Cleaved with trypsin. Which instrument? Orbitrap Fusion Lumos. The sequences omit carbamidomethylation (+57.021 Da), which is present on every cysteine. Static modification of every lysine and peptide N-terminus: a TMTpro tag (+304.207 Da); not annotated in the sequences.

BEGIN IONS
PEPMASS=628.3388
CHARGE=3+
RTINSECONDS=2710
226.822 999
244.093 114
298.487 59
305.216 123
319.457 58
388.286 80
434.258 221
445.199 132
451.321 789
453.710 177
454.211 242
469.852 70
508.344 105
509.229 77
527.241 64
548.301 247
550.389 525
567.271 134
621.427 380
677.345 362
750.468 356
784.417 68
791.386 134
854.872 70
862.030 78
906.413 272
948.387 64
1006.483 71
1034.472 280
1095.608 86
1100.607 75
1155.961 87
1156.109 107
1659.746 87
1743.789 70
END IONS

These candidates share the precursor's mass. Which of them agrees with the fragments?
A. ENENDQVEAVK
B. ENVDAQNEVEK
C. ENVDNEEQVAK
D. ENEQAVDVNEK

The answer is A. Matching b and y ions: 10 for A, 3 for B, 4 for C and 4 for D.

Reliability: high, 99%
Peak identities: int. NE (244.093), intact tag (305.216), b1 (434.258), y1 (451.321), b2 (548.301), y2 (550.389), y3 (621.427), b3 (677.345), y4 (750.468), b4 (791.386), b5 (906.413), a6 (1006.483), b6 (1034.472)